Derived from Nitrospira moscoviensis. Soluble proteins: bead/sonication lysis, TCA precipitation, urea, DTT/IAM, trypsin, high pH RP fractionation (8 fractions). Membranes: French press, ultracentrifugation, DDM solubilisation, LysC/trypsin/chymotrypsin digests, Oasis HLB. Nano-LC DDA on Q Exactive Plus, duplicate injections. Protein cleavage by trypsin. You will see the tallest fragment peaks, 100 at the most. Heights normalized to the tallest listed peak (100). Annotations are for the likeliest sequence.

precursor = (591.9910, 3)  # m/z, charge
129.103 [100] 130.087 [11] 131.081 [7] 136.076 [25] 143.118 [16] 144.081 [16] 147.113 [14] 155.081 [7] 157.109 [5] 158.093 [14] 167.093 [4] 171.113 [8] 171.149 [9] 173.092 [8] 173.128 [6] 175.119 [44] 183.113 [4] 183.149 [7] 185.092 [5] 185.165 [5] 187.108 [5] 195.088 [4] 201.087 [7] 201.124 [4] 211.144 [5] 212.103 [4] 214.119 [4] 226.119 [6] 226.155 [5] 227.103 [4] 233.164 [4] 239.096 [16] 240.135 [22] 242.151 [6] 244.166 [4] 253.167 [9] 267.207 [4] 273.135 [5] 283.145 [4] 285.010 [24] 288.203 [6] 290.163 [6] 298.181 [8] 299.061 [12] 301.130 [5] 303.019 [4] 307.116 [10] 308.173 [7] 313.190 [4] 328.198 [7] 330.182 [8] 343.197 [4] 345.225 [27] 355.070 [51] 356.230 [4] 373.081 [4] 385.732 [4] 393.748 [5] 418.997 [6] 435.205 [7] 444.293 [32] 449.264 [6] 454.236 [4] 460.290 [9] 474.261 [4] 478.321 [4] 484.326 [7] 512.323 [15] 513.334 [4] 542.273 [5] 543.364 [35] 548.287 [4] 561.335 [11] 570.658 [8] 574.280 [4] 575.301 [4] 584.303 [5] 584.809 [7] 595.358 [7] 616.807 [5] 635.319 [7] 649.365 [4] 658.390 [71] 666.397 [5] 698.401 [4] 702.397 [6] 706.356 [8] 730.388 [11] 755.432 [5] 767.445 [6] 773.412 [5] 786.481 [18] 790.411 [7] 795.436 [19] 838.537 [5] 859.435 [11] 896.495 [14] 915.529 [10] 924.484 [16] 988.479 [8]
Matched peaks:
  175.12 y1
  288.20 y2
  345.23 y3
  444.29 y4
  543.36 y5
  658.39 y6
  786.48 y7
  393.75 y7++
  915.53 y8
  512.32 b4
  330.18 b5++
  730.39 b6
  859.44 b7
  988.48 b8
  157.11 y1-H2O
  158.09 y1-NH3
  328.20 y3-NH3
  449.26 y8-H2O++
  253.17 b2-NH3
  595.36 b5-CH4SO
  666.40 b6-CH4SO
  795.44 b7-CH4SO
  924.48 b8-CH4SO
  484.33 a4
  702.40 a6
  570.66 precursor-CH4SO+++
  343.20 internal-KDV
Peptide call: IRELM(ox)AEEKDVVGLR, probability 99%
Modified residues: oxidation on M5
Theoretical neutral mass: 1772.9455 Da
Precursor mass error: +3.2 ppm
Matched intensity: 39%
Cleavages seen: 11 of 14
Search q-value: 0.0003
From protein: Iron-sulfur cluster insertion protein ErpA 2 (erpA, A0A0K2GHP6)
Position in protein: 12-26